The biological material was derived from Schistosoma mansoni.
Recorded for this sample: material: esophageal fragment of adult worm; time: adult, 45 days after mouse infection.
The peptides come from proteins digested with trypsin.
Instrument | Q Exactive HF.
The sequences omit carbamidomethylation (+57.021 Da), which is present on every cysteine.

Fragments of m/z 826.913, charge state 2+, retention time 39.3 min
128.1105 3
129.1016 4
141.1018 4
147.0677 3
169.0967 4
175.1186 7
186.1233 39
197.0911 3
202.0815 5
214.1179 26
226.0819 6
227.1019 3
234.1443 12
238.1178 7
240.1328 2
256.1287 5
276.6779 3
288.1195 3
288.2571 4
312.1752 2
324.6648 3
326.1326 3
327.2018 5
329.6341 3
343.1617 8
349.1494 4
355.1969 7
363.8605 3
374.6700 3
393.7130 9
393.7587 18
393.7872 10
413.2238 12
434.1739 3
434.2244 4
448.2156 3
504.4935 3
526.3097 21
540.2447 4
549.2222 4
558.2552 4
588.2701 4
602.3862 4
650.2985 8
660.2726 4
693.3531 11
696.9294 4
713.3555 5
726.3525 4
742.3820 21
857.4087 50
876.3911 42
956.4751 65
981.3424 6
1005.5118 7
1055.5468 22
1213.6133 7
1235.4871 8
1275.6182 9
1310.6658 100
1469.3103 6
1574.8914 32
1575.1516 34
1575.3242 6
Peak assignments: 175.1186 y1 +R, 312.1752 y2 +H, 413.2238 y3 +T, 526.3097 y4 +I, 742.3820 y6 +TD, 857.4087 y7 +D, 956.4751 y8 +V, 1055.5468 y9 +V, 1213.6133 y11 +GT, 1310.6658 y12 +P, 214.1179 b2 +NV, 343.1617 b3 +E, 197.0911 b2-17, 326.1326 b3-17, 186.1233 a2, 227.1019 internal-EP, 238.1178 internal-PGT-18, 256.1287 internal-PGT, 355.1969 internal-PGTV
Candidate sequences: {"NVEPGTVVDTDITHR": "99%"}
Share of listed intensity explained: 55%; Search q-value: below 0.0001; Organism: Schistosoma mansoni; Order not shown by the fragments: N1-V2, G5-T6, T10-D11